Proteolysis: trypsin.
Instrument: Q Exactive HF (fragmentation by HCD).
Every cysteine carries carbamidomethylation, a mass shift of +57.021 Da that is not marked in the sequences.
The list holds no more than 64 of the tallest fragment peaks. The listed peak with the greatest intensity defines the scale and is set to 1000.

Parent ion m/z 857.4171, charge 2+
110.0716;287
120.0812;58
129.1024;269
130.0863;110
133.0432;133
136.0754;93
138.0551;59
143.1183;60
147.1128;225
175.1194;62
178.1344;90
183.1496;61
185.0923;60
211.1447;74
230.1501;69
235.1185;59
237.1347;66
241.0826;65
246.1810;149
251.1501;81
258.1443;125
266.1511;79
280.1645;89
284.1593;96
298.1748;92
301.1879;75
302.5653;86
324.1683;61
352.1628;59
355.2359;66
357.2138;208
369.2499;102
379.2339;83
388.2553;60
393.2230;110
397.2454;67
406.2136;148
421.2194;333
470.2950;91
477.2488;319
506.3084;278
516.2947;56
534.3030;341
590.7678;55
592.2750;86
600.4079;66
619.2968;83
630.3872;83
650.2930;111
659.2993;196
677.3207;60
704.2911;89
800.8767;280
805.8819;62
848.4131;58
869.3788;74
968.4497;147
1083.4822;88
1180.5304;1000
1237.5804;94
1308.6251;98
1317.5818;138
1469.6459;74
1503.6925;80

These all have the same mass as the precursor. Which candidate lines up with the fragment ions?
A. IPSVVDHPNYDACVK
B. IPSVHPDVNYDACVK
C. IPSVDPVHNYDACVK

Choice B (IPSVHPDVNYDACVK). Count the b and y ions that match: 16 for A, 21 for B and 16 for C.

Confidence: near certain
Fragment matches: 1180.5304 y10 | 534.3030 b5 | 421.2194 internal PSVH | 477.2488 y4 | 110.0716 H immonium | 800.8767 y14++ | 506.3084 a5 | 129.1024 y1-H2O | 147.1128 y1 | 659.2993 y11++ | 246.1810 y2 | 406.2136 y3 | 968.4497 y8 | 1317.5818 y11 | 133.0432 C(cam) immonium | 650.2930 y11-H2O++ | 130.0863 y1-NH3 | 369.2499 a4 | 1308.6251 b12 | 284.1593 internal PSV | 1237.5804 b11 | 136.0754 Y immonium | 298.1748 b3 | 704.2911 internal PDVNYD | 280.1645 b3-H2O | 1083.4822 y9 | 592.2750 y5 | 619.2968 b11++ | 379.2339 b4-H2O | 1503.6925 y13 | 266.1511 internal PSV-H2O | 869.3788 y7 | 211.1447 b2 | 397.2454 b4 | 237.1347 internal VH | 183.1496 a2 | 324.1683 internal SVH | 185.0923 internal PS | 235.1185 internal HP | 848.4131 precursor-H2O++ | 516.2947 b5-H2O | 590.7678 y10++